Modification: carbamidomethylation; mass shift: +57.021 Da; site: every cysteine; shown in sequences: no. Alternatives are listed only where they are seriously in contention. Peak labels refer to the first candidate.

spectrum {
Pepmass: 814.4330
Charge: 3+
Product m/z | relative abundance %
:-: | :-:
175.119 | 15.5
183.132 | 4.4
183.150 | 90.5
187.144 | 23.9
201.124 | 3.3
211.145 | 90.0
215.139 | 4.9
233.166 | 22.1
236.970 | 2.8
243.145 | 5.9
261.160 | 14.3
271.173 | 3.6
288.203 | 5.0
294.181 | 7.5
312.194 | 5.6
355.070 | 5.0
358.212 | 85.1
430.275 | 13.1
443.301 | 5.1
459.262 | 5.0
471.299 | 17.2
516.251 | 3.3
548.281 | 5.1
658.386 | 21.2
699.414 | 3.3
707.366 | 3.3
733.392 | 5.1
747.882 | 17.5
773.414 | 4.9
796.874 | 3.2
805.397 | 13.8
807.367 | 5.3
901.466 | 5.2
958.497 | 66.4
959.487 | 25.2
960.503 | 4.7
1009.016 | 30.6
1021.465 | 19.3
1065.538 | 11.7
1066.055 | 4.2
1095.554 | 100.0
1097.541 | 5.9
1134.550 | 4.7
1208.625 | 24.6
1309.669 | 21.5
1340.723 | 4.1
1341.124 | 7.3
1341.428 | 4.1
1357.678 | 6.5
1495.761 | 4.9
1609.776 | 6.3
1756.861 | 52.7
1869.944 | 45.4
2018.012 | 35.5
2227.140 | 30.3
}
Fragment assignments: 1095.55: y10, 183.15: internal PL-CO, 211.15: internal PL, 358.21: internal PLF, 958.50: y9, 1756.86: y16, 1869.94: y17, 1009.02: y18++, 2227.14: y20, 1208.63: y11, 187.14: a2, 233.17: internal LF-CO, 1309.67: y12, 658.39: y6, 747.88: y14++, 471.30: internal PLFI, 175.12: y1, 261.16: internal LF, 805.40: y15++, 430.28: y4, 1065.54: y19++, 294.18: b3-H2O, 1609.78: y15, 312.19: b3, 901.47: y8, 733.39: b13-H2O++, 548.28: y10++, 288.20: y2, 459.26: internal TPLF, 773.41: y7, 215.14: b2, 271.17: y2-NH3, 796.87: y15-NH3++
Peptide call: ITPLFIFDGQTLHGQDEVAALR
ID confidence: 99%
Monoisotopic mass: 2440.2751 Da | Matched intensity: 84% | Order taken from the database: I1-T2, G9-Q10, E17-V18

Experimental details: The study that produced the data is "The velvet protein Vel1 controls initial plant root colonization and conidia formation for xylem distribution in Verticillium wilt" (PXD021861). The sample is from Verticillium dahliae JR2. The sample: strain: JR2; material: mycelium; medium: potato dextrose medium; time: 72 h growth; extract: GFP-Trap affinity pull-down. The protease used was trypsin. Note that the instrument was Q Exactive HF. The peak lists were processed by MaxQuant, which moves fragments of known charge to their 1+ m/z.